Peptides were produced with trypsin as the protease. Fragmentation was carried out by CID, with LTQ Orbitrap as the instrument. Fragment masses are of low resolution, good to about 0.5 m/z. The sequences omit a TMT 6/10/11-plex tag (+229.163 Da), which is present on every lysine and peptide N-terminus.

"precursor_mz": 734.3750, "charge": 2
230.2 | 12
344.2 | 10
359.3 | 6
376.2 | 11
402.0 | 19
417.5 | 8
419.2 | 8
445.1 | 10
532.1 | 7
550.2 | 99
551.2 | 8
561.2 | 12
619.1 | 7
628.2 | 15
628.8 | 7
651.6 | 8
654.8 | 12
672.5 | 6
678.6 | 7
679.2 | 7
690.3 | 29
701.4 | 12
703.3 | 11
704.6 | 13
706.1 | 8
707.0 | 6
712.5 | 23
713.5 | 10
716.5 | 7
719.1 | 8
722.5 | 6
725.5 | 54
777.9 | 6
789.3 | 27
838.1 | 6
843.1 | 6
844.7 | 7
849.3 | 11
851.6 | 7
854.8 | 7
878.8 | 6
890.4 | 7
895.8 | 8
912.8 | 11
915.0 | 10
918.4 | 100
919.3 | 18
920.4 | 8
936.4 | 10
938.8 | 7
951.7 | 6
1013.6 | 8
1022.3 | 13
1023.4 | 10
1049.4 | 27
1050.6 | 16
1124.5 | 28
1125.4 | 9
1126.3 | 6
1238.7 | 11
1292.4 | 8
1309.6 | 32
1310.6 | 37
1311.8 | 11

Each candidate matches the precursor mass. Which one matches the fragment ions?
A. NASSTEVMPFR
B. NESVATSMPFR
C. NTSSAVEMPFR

C
Counting the matched b and y ions gives 8 for A, 6 for B and 16 for C.

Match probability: 99%
Explained peaks:
* 918.4 = b7
* 550.2 = y4
* 725.5 = precursor-18^2
* 690.3 = b5
* 1124.5 = y10
* 789.3 = b6
* 1049.4 = b8
* 919.3 = b7 13C
* 1050.6 = b8 13C
* 849.3 = y7
* 344.2 = b1
* 1023.4 = y9
* 445.1 = b2
* 936.4 = y8
* 1125.4 = y10 13C
* 551.2 = y4 13C
* 419.2 = y3
* 890.4 = a7
* 619.1 = b4
* 679.2 = y5